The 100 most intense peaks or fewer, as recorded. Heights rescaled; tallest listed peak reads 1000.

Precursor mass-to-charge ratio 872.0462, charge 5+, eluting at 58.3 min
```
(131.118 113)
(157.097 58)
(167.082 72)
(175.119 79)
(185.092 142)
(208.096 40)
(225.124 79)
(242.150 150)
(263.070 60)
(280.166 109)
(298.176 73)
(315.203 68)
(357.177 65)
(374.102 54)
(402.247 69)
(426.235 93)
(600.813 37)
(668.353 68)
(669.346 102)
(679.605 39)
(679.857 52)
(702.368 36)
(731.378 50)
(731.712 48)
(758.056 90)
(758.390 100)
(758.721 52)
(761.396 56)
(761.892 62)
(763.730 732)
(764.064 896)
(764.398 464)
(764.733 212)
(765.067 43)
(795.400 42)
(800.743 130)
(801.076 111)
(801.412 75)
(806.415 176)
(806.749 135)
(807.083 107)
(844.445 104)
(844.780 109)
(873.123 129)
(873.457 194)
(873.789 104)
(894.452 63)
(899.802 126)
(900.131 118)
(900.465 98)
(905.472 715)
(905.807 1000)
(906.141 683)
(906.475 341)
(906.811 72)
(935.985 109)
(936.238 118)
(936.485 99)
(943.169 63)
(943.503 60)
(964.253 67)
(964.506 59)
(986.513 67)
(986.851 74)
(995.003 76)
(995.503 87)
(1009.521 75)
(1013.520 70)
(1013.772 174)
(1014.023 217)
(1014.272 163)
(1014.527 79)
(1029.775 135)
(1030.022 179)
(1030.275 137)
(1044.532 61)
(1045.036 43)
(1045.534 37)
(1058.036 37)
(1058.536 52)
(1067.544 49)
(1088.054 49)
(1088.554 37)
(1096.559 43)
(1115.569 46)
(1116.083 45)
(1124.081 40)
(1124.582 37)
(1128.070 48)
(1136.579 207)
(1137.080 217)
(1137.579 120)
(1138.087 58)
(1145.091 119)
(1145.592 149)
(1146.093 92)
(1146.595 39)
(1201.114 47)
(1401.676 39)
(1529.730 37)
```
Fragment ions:
* 157.097 = VG internal
* 167.082 = PS-H2O internal
* 175.119 = y1
* 185.092 = PS internal
* 225.124 = b2-NH3
* 242.150 = b2
* 263.070 = DM(ox) internal
* 280.166 = LPS-H2O internal
* 298.176 = LPS internal
* 357.177 = b3
* 402.247 = y3
* 426.235 = PSLQ internal
* 668.353 = y5
* 669.346 = y11²⁺
* 702.368 = y19³⁺
* 731.378 = y20³⁺
* 731.712 = y20³⁺ M+1
* 761.396 = y13²⁺
* 761.892 = y13²⁺ M+1
* 763.730 = y21³⁺
* 764.064 = y21³⁺ M+1
* 764.398 = y21³⁺ M+2
* 764.733 = y21³⁺ M+3
* 806.415 = y22³⁺
* 806.749 = y22³⁺ M+1
* 807.083 = y22³⁺ M+2
* 894.452 = y7
* 905.472 = y25³⁺
* 905.807 = y25³⁺ M+1
* 906.141 = y25³⁺ M+2
* 906.475 = y25³⁺ M+3
* 943.169 = y26³⁺
* 943.503 = y26³⁺ M+1
* 995.003 = y18-NH3²⁺
* 995.503 = y18-NH3²⁺ M+1
* 1044.532 = y19-NH3²⁺
* 1045.036 = y19-NH3²⁺ M+1
* 1045.534 = y19-NH3²⁺ M+2
* 1088.054 = y20-NH3²⁺
* 1088.554 = y20-NH3²⁺ M+1
* 1096.559 = y20²⁺
* 1136.579 = y21-NH3²⁺
* 1137.080 = y21-NH3²⁺ M+1
* 1137.579 = y21-NH3²⁺ M+2
* 1138.087 = y21-NH3²⁺ M+3
* 1145.091 = y21²⁺
* 1145.592 = y21²⁺ M+1
* 1146.093 = y21²⁺ M+2
* 1146.595 = y21²⁺ M+3
* 1529.730 = b13
Possible sequences: {"LQDM(ox)LANLRDVDELPSLQPSVGSPSRPSSSRLPEHEINR": "90%"}
Precursor error: +0.4 ppm
Bond coverage: 14 of 38
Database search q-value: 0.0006
Order not fixed by the main ion series: L1-Q2, M4-E13, P15-L17, V21-R26, P27-S28, S29-L32, P33-E34, H35-E36, I37-N38

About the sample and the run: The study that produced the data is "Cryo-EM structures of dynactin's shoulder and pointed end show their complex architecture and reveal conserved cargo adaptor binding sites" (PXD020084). This sample is of Homo sapiens origin. Recorded for this sample: run type: fraction series; material: purified dynactin complex from brain; treatment: BS3 crosslinking; dose: 1.5 mM BS3; time: 2 hours crosslinking at 4 °C; extract: strong cation exchange crosslink enrichment; fraction: SCX fractions 22-23. Enzyme used for proteolysis: trypsin. Data were collected on Orbitrap Fusion Lumos.